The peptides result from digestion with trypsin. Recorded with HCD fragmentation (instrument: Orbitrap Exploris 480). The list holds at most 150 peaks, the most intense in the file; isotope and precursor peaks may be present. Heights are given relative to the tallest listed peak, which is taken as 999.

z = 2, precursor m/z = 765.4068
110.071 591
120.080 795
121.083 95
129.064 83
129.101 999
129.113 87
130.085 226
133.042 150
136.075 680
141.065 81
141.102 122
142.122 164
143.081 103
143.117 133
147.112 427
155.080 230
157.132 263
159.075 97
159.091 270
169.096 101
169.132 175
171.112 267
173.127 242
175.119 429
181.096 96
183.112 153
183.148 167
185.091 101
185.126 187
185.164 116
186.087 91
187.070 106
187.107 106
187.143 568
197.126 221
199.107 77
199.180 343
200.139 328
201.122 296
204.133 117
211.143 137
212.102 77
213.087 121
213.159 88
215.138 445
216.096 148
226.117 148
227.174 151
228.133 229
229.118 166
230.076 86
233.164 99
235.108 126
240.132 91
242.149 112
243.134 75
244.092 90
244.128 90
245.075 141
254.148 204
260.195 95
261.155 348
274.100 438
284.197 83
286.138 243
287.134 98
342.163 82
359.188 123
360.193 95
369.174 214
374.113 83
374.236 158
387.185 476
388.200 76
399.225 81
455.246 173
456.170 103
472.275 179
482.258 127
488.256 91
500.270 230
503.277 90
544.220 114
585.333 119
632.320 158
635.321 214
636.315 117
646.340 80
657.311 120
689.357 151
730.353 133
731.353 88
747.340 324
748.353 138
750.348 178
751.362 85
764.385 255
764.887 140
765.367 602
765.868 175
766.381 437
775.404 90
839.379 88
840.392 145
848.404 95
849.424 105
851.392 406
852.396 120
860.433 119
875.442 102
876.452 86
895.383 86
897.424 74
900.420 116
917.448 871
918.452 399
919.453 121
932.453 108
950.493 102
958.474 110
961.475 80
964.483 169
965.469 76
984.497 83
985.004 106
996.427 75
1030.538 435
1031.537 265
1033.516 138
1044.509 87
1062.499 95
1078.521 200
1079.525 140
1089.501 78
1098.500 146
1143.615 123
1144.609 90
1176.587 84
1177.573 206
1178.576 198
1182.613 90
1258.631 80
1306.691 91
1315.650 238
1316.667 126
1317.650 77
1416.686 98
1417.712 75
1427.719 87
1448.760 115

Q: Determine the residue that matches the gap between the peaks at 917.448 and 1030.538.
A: Here the gap is 113.090, a match for leucine or isoleucine (L/I) with its residue mass of 113.084.

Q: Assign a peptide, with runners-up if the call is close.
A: LTGDLLGIDEELNK
Conf.: 99%
Lower-ranked matches: nothing close

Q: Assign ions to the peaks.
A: y1-H2O (129.10), y1-NH3 (130.09), y1 (147.11), a2 (187.14), b2-H2O (197.13), b2 (215.14), y2-NH3 (244.13), b3-H2O (254.15), y2 (261.16), internal TGD (274.10), internal LLG (284.20), internal GDL (286.14), a4 (359.19), b4-H2O (369.17), internal DEE (374.11), y3 (374.24), b4 (387.19), a5 (472.28), b5-H2O (482.26), b5 (500.27), y4 (503.28), y5 (632.32), y6 (747.34), y7 (860.43), y8-NH3 (900.42), y8 (917.45), y8 isotope (918.45), y8 2nd isotope (919.45), y9 (1030.54), y9 isotope (1031.54), y10 (1143.62), y10 isotope (1144.61), y11 (1258.63), y12 (1315.65), y13 (1416.69)
Probably co-isolated: FSLPDQDGEQVNLTDFQGQR (3+, m/z 765.36): y1 (175.12), b2 (235.11), y3 (360.19), y4 (488.26), y5 (635.32), y6 (750.35), y7 (851.39), y8 (964.48), y9 (1078.52)